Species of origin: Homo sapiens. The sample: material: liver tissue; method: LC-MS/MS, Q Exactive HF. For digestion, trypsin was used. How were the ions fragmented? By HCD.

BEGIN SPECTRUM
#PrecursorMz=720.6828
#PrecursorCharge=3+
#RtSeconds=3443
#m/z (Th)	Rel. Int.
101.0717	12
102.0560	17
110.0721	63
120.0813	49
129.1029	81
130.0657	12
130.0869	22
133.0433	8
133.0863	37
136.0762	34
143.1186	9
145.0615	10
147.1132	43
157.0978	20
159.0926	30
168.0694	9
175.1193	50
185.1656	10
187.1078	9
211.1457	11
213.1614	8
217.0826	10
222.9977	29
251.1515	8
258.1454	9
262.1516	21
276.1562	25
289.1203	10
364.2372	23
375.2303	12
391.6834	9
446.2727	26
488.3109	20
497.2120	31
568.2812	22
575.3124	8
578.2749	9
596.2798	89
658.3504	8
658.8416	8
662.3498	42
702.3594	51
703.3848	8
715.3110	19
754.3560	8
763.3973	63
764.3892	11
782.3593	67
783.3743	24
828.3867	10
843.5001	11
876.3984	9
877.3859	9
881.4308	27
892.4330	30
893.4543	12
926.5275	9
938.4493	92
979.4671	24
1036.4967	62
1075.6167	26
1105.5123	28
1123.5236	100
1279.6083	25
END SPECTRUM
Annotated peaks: 102.0560 imm(E) | 110.0721 imm(H) | 129.1029 GV-CO internal | 145.0615 SG internal | 157.0978 GV internal | 159.0926 imm(W) | 175.1193 y1 | 187.1078 VS internal | 217.0826 SE internal | 258.1454 TGV internal | 262.1516 y2 | 375.2303 y3 | 391.6834 b7++ | 446.2727 y4 | 497.2120 b5 | 568.2812 a6 | 575.3124 y5 | 578.2749 b6-H2O | 596.2798 b6 | 662.3498 y6 | 763.3973 y7 | 782.3593 b7 | 881.4308 b8 | 892.4330 y8 | 938.4493 b9 | 979.4671 y9 | 1036.4967 y10 | 1105.5123 y11-H2O | 1123.5236 y11 | 1279.6083 y13
Best match: (+43.01)-GTHTGVWVGVSGSETSEALSR
Chance of being right: 99%
Modified residues: carbamylation on the N-terminus
Matched intensity: 64%
Bonds covered: 16 of 20
Stretches of unproven order: G1-G5